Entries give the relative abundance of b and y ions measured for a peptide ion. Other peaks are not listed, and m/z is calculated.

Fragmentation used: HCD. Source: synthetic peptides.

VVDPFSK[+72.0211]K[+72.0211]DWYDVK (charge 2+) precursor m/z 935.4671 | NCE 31
147.113  836 [y1]
199.144  711 [b2]
246.181  999 [y2]
314.171  611 [b3]
361.208  641 [y3]
411.224  89 [b4]
513.251  27 [y7^2]
524.271  364 [y4]
558.292  85 [b5]
580.795  6 [b9^2]
613.309  100 [y8^2]
645.324  44 [b6]
656.825  78 [y9^2]
710.351  516 [y5]
730.359  60 [y10^2]
778.885  857 [y11^2]
825.378  601 [y6]
836.399  73 [y12^2]
845.440  71 [b7]
1025.494  590 [y7]
1045.556  31 [b8]
1160.583  19 [b9]
1225.610  284 [y8]
1312.642  927 [y9]
1346.663  1 [b10]
1459.710  165 [y10]
1509.726  23 [b11]
1556.763  302 [y11]
1624.753  2 [b12]
1671.790  159 [y12]
1723.821  4 [b13]
1770.859  7 [y13]

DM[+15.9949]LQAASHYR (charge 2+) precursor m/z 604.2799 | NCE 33
175.119  227 [y1]
263.070  872 [b2]
317.159  16 [y5^2]
338.182  111 [y2]
352.677  14 [y6^2]
376.154  192 [b3]
416.707  30 [y7^2]
473.249  96 [y8^2]
475.241  91 [y3]
504.212  33 [b4]
517.224  7 [b9^2]
546.766  27 [y9^2]
562.273  304 [y4]
575.249  52 [b5]
633.310  517 [y5]
704.347  999 [y6]
832.406  799 [y7]
945.490  619 [y8]

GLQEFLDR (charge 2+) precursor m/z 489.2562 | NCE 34
171.113  386 [b2]
175.119  820 [y1]
275.653  116 [y4^2]
290.146  423 [y2]
299.171  85 [b3]
403.230  460 [y3]
428.214  29 [b4]
550.298  999 [y4]
679.341  980 [y5]
807.400  866 [y6]

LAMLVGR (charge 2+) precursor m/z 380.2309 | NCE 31
175.119  84 [y1]
185.128  399 [b2]
222.650  8 [y4^2]
232.140  117 [y2]
288.170  25 [y5^2]
316.169  61 [b3]
331.209  345 [y3]
429.253  20 [b4]
444.293  455 [y4]
528.321  8 [b5]
575.333  999 [y5]
585.343  18 [b6]
646.370  551 [y6]

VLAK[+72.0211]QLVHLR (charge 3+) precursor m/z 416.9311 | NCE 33
175.119  999 [y1]
213.135  25 [y3^2]
213.160  102 [b2]
288.203  247 [y2]
425.262  235 [y3]
483.298  85 [y7^2]
518.817  76 [y8^2]
524.330  186 [y4]
575.359  15 [y9^2]
637.414  293 [y5]
765.473  461 [y6]
965.589  70 [y7]
1036.626  37 [y8]

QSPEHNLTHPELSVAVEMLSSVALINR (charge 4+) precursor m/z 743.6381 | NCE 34
175.119  264 [y1]
216.098  58 [b2]
289.162  143 [y2]
402.246  270 [y3]
515.330  453 [y4]
547.606  36 [b15^3]
586.367  887 [y5]
685.436  334 [y6]
692.336  43 [b12^2]
735.852  84 [b13^2]
772.468  466 [y7]
785.386  187 [b14^2]
820.905  814 [b15^2]
859.500  999 [y8]
870.439  274 [b16^2]
907.427  74 [b8]
919.485  132 [y25^3]
934.961  754 [b17^2]
972.584  197 [y9]
1000.481  145 [b18^2]
1044.486  123 [b9]
1103.624  121 [y10]
1232.667  67 [y11]

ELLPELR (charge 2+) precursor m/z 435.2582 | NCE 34
175.119  155 [y1]
243.134  192 [b2]
257.653  321 [y4^2]
288.203  456 [y2]
314.195  6 [y5^2]
417.246  163 [y3]
514.298  999 [y4]
627.382  241 [y5]
740.466  17 [y6]

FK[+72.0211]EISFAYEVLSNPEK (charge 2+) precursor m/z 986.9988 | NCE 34
147.113  307 [y1]
276.155  116 [y2]
348.192  999 [b2]
373.208  511 [y3]
477.234  890 [b3]
487.251  144 [y4]
574.283  280 [y5]
575.293  97 [y10^2]
687.367  180 [y6]
786.436  134 [y7]
915.478  125 [y8]
1078.542  187 [y9]
1149.579  267 [y10]
1296.647  201 [y11]
1383.679  359 [y12]
1496.763  150 [y13]

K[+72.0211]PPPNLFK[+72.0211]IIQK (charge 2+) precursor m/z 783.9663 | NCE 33
147.113  225 [y1]
275.171  150 [y2]
298.176  280 [b2]
388.255  178 [y3]
395.229  291 [b3]
433.742  26 [b7^2]
501.340  75 [y4]
533.800  29 [b8^2]
586.856  94 [y9^2]
606.325  26 [b5]
635.382  945 [y10^2]
683.908  488 [y11^2]
701.456  128 [y5]
719.409  29 [b6]
848.524  85 [y6]
866.477  174 [b7]
961.608  53 [y7]
1066.593  68 [b8]
1075.651  89 [y8]
1172.704  306 [y9]
1179.677  87 [b9]
1269.757  999 [y10]
1292.761  28 [b10]
1366.809  40 [y11]

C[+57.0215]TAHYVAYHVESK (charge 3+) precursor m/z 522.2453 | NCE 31
147.113  642 [y1]
234.145  999 [y2]
235.594  37 [b4^2]
262.086  262 [b2]
300.161  391 [y5^2]
317.126  111 [b5^2]
333.123  83 [b3]
363.187  146 [y3]
366.660  39 [b6^2]
381.693  159 [y6^2]
402.179  40 [b7^2]
417.211  103 [y7^2]
462.256  405 [y4]
466.745  94 [y8^2]
470.182  432 [b4]
548.277  78 [y9^2]
552.240  392 [b9^2]
599.315  523 [y5]
601.774  95 [b10^2]
616.807  352 [y10^2]
633.245  438 [b5]
652.325  369 [y11^2]
666.296  292 [b11^2]
702.849  44 [y12^2]
709.812  73 [b12^2]
732.313  150 [b6]
762.378  232 [y6]
803.350  338 [b7]
833.415  424 [y7]
932.484  253 [y8]
966.414  448 [b8]
1095.547  121 [y9]

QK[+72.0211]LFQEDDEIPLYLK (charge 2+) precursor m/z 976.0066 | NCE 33
147.113  173 [y1]
260.197  191 [y2]
329.182  400 [b2]
423.260  280 [y3]
442.266  215 [b3]
536.344  54 [y4]
589.334  31 [b4]
633.397  999 [y5]
746.481  73 [y6]
875.524  38 [y7]
961.463  8 [b7]
990.551  49 [y8]
1105.578  61 [y9]
1205.532  32 [b9]
1234.620  76 [y10]
1318.616  26 [b10]
1362.679  38 [y11]
1509.747  52 [y12]
1622.831  34 [y13]

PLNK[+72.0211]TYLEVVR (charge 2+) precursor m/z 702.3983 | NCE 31
175.119  966 [y1]
211.144  653 [b2]
274.187  663 [y2]
325.187  370 [b3]
373.256  294 [y3]
502.298  268 [y4]
516.274  56 [b8^2]
525.303  128 [b4]
540.308  8 [y8^2]
597.330  60 [y9^2]
615.382  285 [y5]
626.351  109 [b5]
778.446  523 [y6]
879.493  999 [y7]
902.498  64 [b7]
1031.541  21 [b8]
1079.609  450 [y8]
1130.609  84 [b9]
1193.652  914 [y9]
1229.678  32 [b10]
1306.737  175 [y10]